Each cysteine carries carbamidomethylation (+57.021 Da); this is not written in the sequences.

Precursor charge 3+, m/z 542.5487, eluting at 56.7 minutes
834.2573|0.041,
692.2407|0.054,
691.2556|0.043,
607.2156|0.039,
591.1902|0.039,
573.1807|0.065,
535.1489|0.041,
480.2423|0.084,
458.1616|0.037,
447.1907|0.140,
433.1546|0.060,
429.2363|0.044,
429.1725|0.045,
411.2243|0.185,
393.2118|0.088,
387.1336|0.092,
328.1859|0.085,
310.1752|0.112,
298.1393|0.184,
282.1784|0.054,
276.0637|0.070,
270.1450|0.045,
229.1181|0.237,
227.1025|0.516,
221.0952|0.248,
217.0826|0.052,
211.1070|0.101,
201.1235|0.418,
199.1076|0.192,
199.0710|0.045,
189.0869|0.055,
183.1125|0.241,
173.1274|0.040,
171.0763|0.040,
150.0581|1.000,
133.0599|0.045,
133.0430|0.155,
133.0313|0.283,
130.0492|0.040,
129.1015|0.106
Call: EVVTSEDGSDCPEAM
Confidence: 0.99
Formula: C63H100N16O30S2
Calculated mass: 1624.6233 Da
Explained intensity: 75%
Cleavages seen: 7 of 14
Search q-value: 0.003
From protein: Fibrinogen alpha chain (FGA, P02671)
Residues: 481-495
Taxon: Homo sapiens
Precursor neutral mass: 1624.624 Da
Peptide ends: one end was not made by the enzyme
Residues whose order the peaks leave open: E1-V2, S5-D10, P12-E13
Ions assigned:
834.2573|0.041 ?,
692.2407|0.054 ?,
691.2556|0.043 ?,
607.2156|0.039 y5,
591.1902|0.039 ?,
573.1807|0.065 ?,
535.1489|0.041 ?,
480.2423|0.084 ?,
458.1616|0.037 ?,
447.1907|0.140 y4,
433.1546|0.060 int. TSED,
429.2363|0.044 b4,
429.1725|0.045 ?,
411.2243|0.185 b4-H2O,
393.2118|0.088 ?,
387.1336|0.092 int. CPE,
328.1859|0.085 b3,
310.1752|0.112 b3-H2O,
298.1393|0.184 int. PEA,
282.1784|0.054 ?,
276.0637|0.070 int. DC,
270.1450|0.045 ?,
229.1181|0.237 b2,
227.1025|0.516 int. PE,
221.0952|0.248 y2,
217.0826|0.052 int. SE,
211.1070|0.101 b2-H2O,
201.1235|0.418 a2,
199.1076|0.192 int. PE-CO,
199.0710|0.045 int. SE-H2O,
189.0869|0.055 int. TS,
183.1125|0.241 ?,
173.1274|0.040 ?,
171.0763|0.040 int. TS-H2O,
150.0581|1.000 y1,
133.0599|0.045 ?,
133.0430|0.155 imm C(cam),
133.0313|0.283 ?,
130.0492|0.040 ?,
129.1015|0.106 ?

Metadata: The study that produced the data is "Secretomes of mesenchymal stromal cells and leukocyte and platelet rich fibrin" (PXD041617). Taxonomy: Homo sapiens. The sample: material: L-PRF conditioned medium; extract: conditioned medium, 3 kDa ultrafiltration. For digestion, trypsin was used. Instrument and fragmentation method: LTQ Orbitrap Elite, HCD.